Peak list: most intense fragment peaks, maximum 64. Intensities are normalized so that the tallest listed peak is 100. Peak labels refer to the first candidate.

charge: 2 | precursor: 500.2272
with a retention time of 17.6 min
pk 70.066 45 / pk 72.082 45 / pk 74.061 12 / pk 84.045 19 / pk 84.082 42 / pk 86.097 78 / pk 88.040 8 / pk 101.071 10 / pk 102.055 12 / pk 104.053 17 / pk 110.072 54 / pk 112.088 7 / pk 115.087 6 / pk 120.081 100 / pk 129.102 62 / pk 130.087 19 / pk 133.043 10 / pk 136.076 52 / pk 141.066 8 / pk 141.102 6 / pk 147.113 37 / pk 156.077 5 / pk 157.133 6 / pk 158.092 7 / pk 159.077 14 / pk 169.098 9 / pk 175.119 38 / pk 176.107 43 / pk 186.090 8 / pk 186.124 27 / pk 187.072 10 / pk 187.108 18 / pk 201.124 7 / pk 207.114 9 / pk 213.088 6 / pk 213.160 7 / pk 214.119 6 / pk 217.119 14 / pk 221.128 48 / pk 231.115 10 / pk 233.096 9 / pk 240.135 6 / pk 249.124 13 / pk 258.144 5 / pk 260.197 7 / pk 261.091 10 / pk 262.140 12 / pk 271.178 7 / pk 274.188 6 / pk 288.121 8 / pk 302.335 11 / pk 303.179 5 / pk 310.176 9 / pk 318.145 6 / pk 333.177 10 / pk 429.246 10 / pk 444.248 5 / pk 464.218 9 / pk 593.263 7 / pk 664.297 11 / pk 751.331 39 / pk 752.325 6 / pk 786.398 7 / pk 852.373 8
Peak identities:
ion	m/z
y1 +K	147.113
y2 +D	262.140
y3 +A	333.177
y4 +M	464.218
y5 +E	593.263
y6 +A	664.297
y7 +S	751.331
y8 +T	852.373
b2 +FT	249.124
y1-H2O	129.102
y1-NH3	130.087
b2-H2O	231.115
b3-H2O	318.145
a2	221.128
internal SAE	288.121
Imm-T	74.061
Imm-E-H2O	84.045
Imm-K-NH3	84.082
Imm-D	88.040
Imm-E	102.055
Imm-M	104.053
Imm-F	120.081
Peptide candidates:
  FTSAEMADK (confidence 99%)
Modified residues: none; Elemental formula: C42H66N10O16S; Theoretical neutral mass: 998.4379 Da; Mass error: +1.9 ppm; Explained intensity: 44%; Cleavages seen: 8 of 8; Precursor neutral mass: 998.440 Da; Residues whose order the peaks leave open: none

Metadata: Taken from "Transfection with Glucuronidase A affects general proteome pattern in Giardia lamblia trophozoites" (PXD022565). Organism: Giardia duodenalis assemblage B. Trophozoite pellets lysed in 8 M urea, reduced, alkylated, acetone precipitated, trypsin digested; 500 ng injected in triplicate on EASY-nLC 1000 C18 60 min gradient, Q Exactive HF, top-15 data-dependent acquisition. Sample conditions: strain: WBC6; material: trophozoites; genotype: wild type (untransfected); medium: modified TYI-S-33. Digest: trypsin. Instrument: Q Exactive HF; fragmentation: HCD.